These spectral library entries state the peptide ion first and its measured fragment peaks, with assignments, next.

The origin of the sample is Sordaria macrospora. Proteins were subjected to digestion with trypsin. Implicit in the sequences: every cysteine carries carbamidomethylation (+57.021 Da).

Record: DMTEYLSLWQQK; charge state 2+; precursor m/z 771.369
126.472 2
129.065 1
129.102 7 y1-H2O
130.086 5 y1-NH3
136.075 8 Y immonium
147.113 9 y1
159.091 10 W immonium
170.043 2
170.060 1
171.076 28
185.092 3
203.102 9 internal TE-CO
213.086 10 internal TE-H2O
215.084 4 internal MT-H2O
219.079 55 a2
231.097 30 internal TE
233.096 1 internal MT
239.113 2
239.150 2
240.099 1
240.134 2
247.074 38 b2
249.158 3 internal YL-CO
257.124 6 internal QQ
257.161 10 y2-H2O
258.143 16 y2-NH3
265.118 1 internal EY-CO
275.171 18 y2
277.154 1 internal YL
293.113 4 internal EY
296.197 1
298.119 2
300.167 1 internal LW
301.784 2
301.827 14
302.116 5
312.100 2
315.144 15 internal WQ
320.127 1 a3
330.111 36 b3-H2O
344.125 2
346.175 2 internal YLS-H2O
348.122 17 b3
364.188 2 internal YLS
368.192 3
372.121 2
376.149 6 internal TEY-H2O
385.218 24 y3-H2O
386.202 35 y3-NH3
388.185 2
390.128 1
392.181 2
394.161 13 internal TEY
403.229 20 y3
431.159 6
432.176 1
441.142 2
443.201 5 internal WQQ
459.152 26 b4-H2O
475.216 2
477.162 12 b4
489.227 2
500.284 1 internal LSLW
509.184 4
512.215 2
515.257 2 internal SLWQ
528.175 1
554.273 2
570.278 2
572.281 4 y4-NH3
577.192 2
589.310 57 y4
595.204 2
607.617 1
612.227 1 a5
622.215 10 b5-H2O
628.344 3
640.225 5 b5
641.252 7
643.313 3
659.272 2
685.358 1 y5-NH3
702.391 27 y5
707.329 2
735.296 2 b6-H2O
789.424 100 y6
791.394 2
804.320 3
822.330 3 b7-H2O
884.474 1
885.484 4 y7-NH3
902.310 1
902.506 59 y7
1025.471 2
1048.547 3 y8-NH3
1065.569 67 y8
1100.491 2
1176.588 4
1194.610 20 y9
1295.651 16 y10
Confidence: very strong, 99%

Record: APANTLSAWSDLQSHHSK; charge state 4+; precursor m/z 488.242
141.102 9 a2
147.112 5 y1
157.060 2
159.091 100 W immonium
169.097 11 b2
170.060 10
187.086 16
192.106 2
199.180 2
201.123 5 internal LS
203.066 3 internal SD
214.119 2
216.097 5 internal NT
216.134 2 y2-H2O
222.124 2 b3-H2O
225.099 7 internal SH
227.624 5
230.129 6 internal AW-CO
234.144 15 y2
240.135 4 b3
242.149 3 internal LQ
246.124 2 y4-NH3^2
257.093 2
258.124 6 internal AW
269.124 4 internal ANT-H2O
270.660 2
274.118 2 internal WS
283.140 22 internal PAN
287.136 2 internal ANT
292.654 2
301.790 3
316.148 3 internal SDL
319.166 2
344.144 2 internal SHH-H2O
345.156 4 internal SAW
353.191 7 y3-H2O
353.669 2 y6-NH3^2
354.175 9 b4
362.159 5 internal SHH
366.178 15
371.139 2
371.203 20 y3
372.121 5
383.204 2
384.186 14 internal PANT
389.143 4 internal WSD
410.207 4 y7-NH3^2
427.231 7 a5
437.215 18 b5-H2O
438.205 6
455.225 48 b5
474.235 2
476.735 2
479.262 3
497.272 2 internal PANTL
502.236 2
506.235 2
508.264 9 y4
520.253 4
524.244 3
549.241 4
550.299 2 b6-H2O
551.286 2 b6-NH3
568.308 5 b6
577.278 6 y5-H2O
595.291 33 y5
595.771 2
603.784 2 y10-H2O^2
604.776 3
613.295 7
619.314 2
637.330 17 b7-H2O
650.291 4
668.300 3
676.399 2
683.323 2
690.339 4
692.329 4
705.338 3 y6-H2O
706.331 10 y6-NH3
708.358 2 b8-H2O
709.354 4 b8-NH3
723.349 16 y6
726.374 2 b8
777.375 2
805.362 4
818.428 2 y7-H2O
836.436 31 y7
892.385 2
951.462 27 y8
1020.475 15 y9-H2O
1038.494 85 y9
1079.458 3
1095.490 2
1207.548 44 y10-NH3
1224.579 30 y10
1277.597 4 y11-H2O
1295.607 11 y11
1382.646 21 y12
1615.578 2
Confidence: very strong, 99%

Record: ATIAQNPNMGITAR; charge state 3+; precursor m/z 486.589
101.070 7 Q immonium
104.053 13 M immonium
110.060 3
110.071 2
115.086 2
120.080 2
127.086 5
129.065 2
129.102 4
136.075 4
145.097 23 a2
155.081 5 b2-H2O
157.133 4 internal IA-CO
167.081 5
171.112 3 internal GI
173.092 24 b2
175.119 22 y1
181.060 2
183.076 5
185.128 6 internal IA
187.144 8 internal TI-CO
195.076 2
196.515 2
197.128 5 internal TI-H2O
198.087 2
200.102 16 internal AQ
212.102 24 internal NP
215.139 4 internal TI
225.096 2
226.082 4
229.129 3 y2-NH3
240.170 2
242.149 3
243.108 8 internal QN
246.155 8 y2
268.165 28 b3-H2O
272.161 2 internal GIT
281.124 2
285.227 7
286.176 8 b3
292.092 2
297.118 5
297.156 2
309.120 2
313.186 5 internal IAQ
314.144 9 internal AQN
315.176 5
325.187 2
326.146 2 internal NPN
330.176 5 y3-NH3
343.142 4 internal PNM
347.203 56 y3
357.213 8 b4
367.207 5
382.207 3
383.138 6
421.711 5 y8-NH3^2
427.230 5 internal IAQN
460.287 21 y4
461.707 2
467.262 5 b5-H2O
468.228 3
470.220 6
477.776 3
500.281 2 y5-NH3
508.213 3
517.308 100 y5
519.268 3
536.282 3
542.271 2 y10-H2O^2
564.277 4
565.271 2
574.332 2
578.280 2 y11-NH3^2
581.305 6 b6-H2O
582.289 5 b6-NH3
593.206 4
599.314 8 b6
603.343 4
618.341 6
637.327 4
648.349 61 y6
656.281 2
671.383 13
728.336 4
731.425 4
745.365 10 y7-NH3
762.389 25 y7
768.434 3
773.359 8
810.406 3 b8
841.429 3 y8-H2O
842.415 19 y8-NH3
859.443 64 y8
956.454 7 y9-NH3
973.490 18 y9
984.445 2
1066.496 4
1084.515 3 y10-NH3
1112.515 4
Confidence: very strong, 99%

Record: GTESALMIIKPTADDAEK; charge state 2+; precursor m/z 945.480
141.066 3 b2-H2O
147.113 7 y1
159.076 3 b2
242.186 2 internal IK
245.131 4 internal LM
258.145 5 y2-H2O
264.098 2
270.109 7 b3-H2O
272.160 3 internal SAL
276.155 6 y2
288.119 4 b3
347.192 10 y3
357.139 4 b4-H2O
358.216 4 internal LMI
375.149 3 b4
383.197 3
385.181 4
393.139 3
394.207 2
400.182 2
401.211 2
403.199 4 internal SALM
410.166 8
411.151 2
418.193 2 a5
428.177 14 b5-H2O
429.252 2 internal ALMI
446.187 9 b5
462.219 11 y4
484.204 2
496.238 4
498.276 3
500.197 3 internal PTADD
513.268 4
514.243 5
516.289 4
523.251 7
531.277 4 a6
532.250 3
541.263 20 b6-H2O
559.277 13 b6
571.235 3 internal PTADDA
577.239 6
597.288 4
614.314 2
627.331 5
628.291 3
645.314 3
648.283 4 y6
654.284 5
662.318 4 a7
666.347 4 y12^2
672.297 20 b7-H2O
690.312 19 b7
699.330 5
700.278 6
722.888 5 y13^2
741.377 3
749.324 5 y7
758.396 4
767.375 4
775.400 3 a8
785.386 17 b8-H2O
801.924 6 y15^2
803.395 15 b8
812.414 2
828.373 14 y8-H2O
846.385 100 y8
854.458 2
867.436 2
870.475 2
898.463 5 b9-H2O
916.481 7 b9
936.481 5 p-H2O^2
941.459 5
956.465 7 y9-H2O
974.479 61 y9
985.504 3
1025.502 5
1054.540 4
1056.537 2
1069.550 4 y10-H2O
1087.562 73 y10
1126.548 5
1182.634 3 y11-H2O
1185.599 3
1197.594 4
1200.647 57 y11
1313.687 5
1331.682 54 y12
1357.615 4
1428.741 5 b14
1444.771 26 y13
1458.670 3
1515.806 7 y14
1543.769 8 b15
1602.834 4 y15
1614.823 3
1731.867 2
1743.849 7 b17
Confidence: very strong, 99%

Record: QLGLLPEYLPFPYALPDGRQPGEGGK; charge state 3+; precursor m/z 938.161
197.129 8
199.108 3 internal PE-CO
214.155 15 a2
215.103 6
217.134 5 internal PF-CO
224.139 3 b2-H2O
225.122 4 b2-NH3
227.102 16 internal PE
229.154 4
233.127 3 internal PY-CO
239.175 2
242.149 21 b2
245.129 6 internal PF
261.123 4 internal PY
261.156 5 y3
281.160 3 b3-H2O
284.197 13 internal LGL
299.171 20 b3
310.212 2
328.186 12
332.160 10 internal PYA
340.186 2 internal LPE
358.212 3 internal LPF
366.250 5
367.233 28
369.285 3
384.262 8 a4
390.165 45 internal PEY
394.244 12 b4-H2O
395.228 22 b4-NH3
397.281 5 internal LGLL
412.256 30 b4
414.306 2
443.227 4 y9^2
445.244 5 internal PYAL
475.255 13
480.320 6
497.343 10 a5
503.250 21 internal LPEY
507.329 7 b5-H2O
508.321 6 b5-NH3
525.339 16 b5
544.270 11 y6
576.282 4 internal PFPYA
588.333 3
600.298 6 internal PEYLP
649.330 7
674.371 12
689.366 9 internal PFPYAL
718.379 6
719.369 3
745.407 3
747.370 14 internal PEYLPF
763.707 3
771.889 2
792.857 3
816.445 6
885.453 37 y9
893.949 11
894.437 6
931.472 5
932.491 7 p-NH3^3
949.979 5 y18^2
950.493 8
969.434 4
972.475 4
1009.572 5 b9-H2O
1010.563 4 b9-NH3
1027.578 3 b9
1031.508 5 y19^2
1032.028 8
1078.534 18
1096.524 3
1097.532 90 y11
1102.024 5
1109.536 3
1144.588 29 y21^2
1145.070 83
1191.613 15
1201.617 13
1202.102 4
1210.610 21 y12
1253.681 6 b11-H2O
1281.653 9 y13
1286.678 7
1403.659 4
1435.743 33
1444.705 4 y14
1445.687 3
1541.770 96 y15
1543.752 4
1584.708 4
1688.820 4 y16
1689.849 6
1745.855 3
1768.851 4 y17-NH3
1785.899 100 y17
1787.823 11
2160.013 5
2270.109 4 y21-H2O
Confidence: very strong, 99%